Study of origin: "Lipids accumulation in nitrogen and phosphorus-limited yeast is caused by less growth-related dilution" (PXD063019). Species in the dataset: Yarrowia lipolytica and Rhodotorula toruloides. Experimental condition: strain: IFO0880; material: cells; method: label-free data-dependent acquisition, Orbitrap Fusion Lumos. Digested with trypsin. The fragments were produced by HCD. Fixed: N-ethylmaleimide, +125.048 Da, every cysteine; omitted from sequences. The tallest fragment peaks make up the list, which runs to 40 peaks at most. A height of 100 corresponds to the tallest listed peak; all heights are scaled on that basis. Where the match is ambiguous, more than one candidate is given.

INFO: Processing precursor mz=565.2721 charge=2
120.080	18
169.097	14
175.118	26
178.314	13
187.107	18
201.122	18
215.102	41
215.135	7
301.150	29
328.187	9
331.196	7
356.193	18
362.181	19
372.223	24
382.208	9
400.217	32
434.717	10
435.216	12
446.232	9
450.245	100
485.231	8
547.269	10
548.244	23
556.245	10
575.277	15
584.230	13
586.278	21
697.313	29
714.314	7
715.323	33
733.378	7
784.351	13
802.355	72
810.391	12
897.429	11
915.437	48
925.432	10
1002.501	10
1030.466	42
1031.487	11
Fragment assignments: 356.193 = y3 +HLS, 485.231 = y4 +E, 586.278 = y5 +T, 715.323 = y6 +E, 802.355 = y7 +S, 915.437 = y8 +L, 1030.466 = y9 +D, 215.102 = b2 +VD, 328.187 = b3 +L, 201.122 = y2-H2O, 697.313 = y6-H2O, 784.351 = y7-H2O, 897.429 = y8-H2O, 187.107 = a2
Shortlist:
* VDLSETEHLS - 99%
Modifications: none
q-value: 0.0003
Protein match: Lincomycin-condensing protein lmbA (FGENESH: predicted gene_12.279, A0A0K3CMQ4)
Residues: 311-320
Protein's organism: Rhodotorula toruloides
Peptide ends: one end was not made by the enzyme
Stretches of unproven order: H8-S10